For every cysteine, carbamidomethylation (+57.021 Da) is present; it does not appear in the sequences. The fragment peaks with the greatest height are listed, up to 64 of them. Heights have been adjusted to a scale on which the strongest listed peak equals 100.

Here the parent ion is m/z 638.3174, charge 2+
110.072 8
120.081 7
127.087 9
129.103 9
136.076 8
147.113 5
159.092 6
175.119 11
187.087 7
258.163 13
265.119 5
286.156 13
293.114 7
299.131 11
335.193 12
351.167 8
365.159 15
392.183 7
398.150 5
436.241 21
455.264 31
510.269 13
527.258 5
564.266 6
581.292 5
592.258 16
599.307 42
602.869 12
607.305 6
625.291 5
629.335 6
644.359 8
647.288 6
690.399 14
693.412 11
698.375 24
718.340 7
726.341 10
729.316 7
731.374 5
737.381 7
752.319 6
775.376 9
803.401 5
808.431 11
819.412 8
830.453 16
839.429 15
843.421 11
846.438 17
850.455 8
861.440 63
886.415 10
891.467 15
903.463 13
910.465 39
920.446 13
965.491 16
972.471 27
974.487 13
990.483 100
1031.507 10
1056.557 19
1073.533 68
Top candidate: VWEYVYTSTK 99%
Chemical formula: C61H86N12O18
Calculated mass: 1274.6183 Da
Precursor error: +1.5 ppm
Bond coverage: 7 of 9
Neutral mass: 1274.620 Da
Order not shown by the fragments: V1-W2, S8-T9
What each peak is: 129.103 [y1-18] | 136.076 [Imm-Y] | 147.113 [y1] | 159.092 [Imm-W] | 258.163 [a2] | 286.156 [b2] | 335.193 [y3] | 392.183 [internal EYV] | 436.241 [y4] | 581.292 [y5-18] | 599.307 [y5] | 698.375 [y6] | 843.421 [y7-18] | 861.440 [y7] | 972.471 [y8-18] | 990.483 [y8]

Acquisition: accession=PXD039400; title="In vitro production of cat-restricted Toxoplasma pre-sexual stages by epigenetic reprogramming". Species listed for the study: Homo sapiens and Toxoplasma gondii RH. Experimental condition: strain: RH AP2XII-1 mAID / AP2XI-2 mAID; material: infected human foreskin fibroblast cells; genotype: AP2XII-1 and AP2XI-2 conditional double knockdown (auxin-inducible degron); treatment: indole-3-acetic acid (AP2 depletion); time: 48 h; medium: DMEM with 10% fetal bovine serum. The proteins had been digested by trypsin. Source instrument: Q Exactive HF.